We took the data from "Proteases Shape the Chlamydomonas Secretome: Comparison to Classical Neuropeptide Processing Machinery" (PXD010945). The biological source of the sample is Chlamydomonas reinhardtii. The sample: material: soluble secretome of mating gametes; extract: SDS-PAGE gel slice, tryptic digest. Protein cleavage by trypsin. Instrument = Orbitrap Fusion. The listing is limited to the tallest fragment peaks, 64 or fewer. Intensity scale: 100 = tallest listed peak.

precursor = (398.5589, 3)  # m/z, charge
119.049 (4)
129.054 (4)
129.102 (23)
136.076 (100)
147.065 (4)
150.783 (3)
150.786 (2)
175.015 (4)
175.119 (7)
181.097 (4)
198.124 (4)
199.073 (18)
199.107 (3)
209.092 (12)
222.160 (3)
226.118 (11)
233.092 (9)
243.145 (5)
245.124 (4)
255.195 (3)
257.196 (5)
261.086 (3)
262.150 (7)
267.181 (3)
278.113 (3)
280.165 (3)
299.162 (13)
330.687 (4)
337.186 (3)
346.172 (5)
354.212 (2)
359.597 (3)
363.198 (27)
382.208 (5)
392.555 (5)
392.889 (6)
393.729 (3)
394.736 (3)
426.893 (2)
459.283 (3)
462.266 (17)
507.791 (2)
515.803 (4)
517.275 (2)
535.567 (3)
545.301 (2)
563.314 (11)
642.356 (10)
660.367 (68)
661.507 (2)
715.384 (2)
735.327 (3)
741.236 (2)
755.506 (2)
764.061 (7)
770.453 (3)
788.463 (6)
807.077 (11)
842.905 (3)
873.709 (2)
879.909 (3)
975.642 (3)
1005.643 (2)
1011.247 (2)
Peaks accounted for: 175.119 [y1], 262.150 [y2], 363.198 [y3], 462.266 [y4], 563.314 [y5], 660.367 [y6], 330.687 [y6^2], 788.463 [y7], 394.736 [y7^2], 515.803 [y9^2], 278.113 [b2], 245.124 [y2-NH3], 346.172 [y3-NH3], 545.301 [y5-H2O], 642.356 [y6-H2O], 770.453 [y7-H2O], 261.086 [b2-NH3], 517.275 [b4-NH3], 392.555 [precursor-H2O^3], 181.097 [PT-H2O internal], 199.107 [PT internal], 243.145 [NK internal], 257.196 [KK internal], 136.076 [immonium Y], 392.889 [precursor-H2O^3 M+1]
Leading candidate: YNKKPTVTSR (confidence 0.99)
Modifications: none | Elemental formula: C52H88N16O16 | Intensity explained: 62% | Backbone bonds with an ion: 9 of 9 | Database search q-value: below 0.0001 | Neutral mass: 1192.655 Da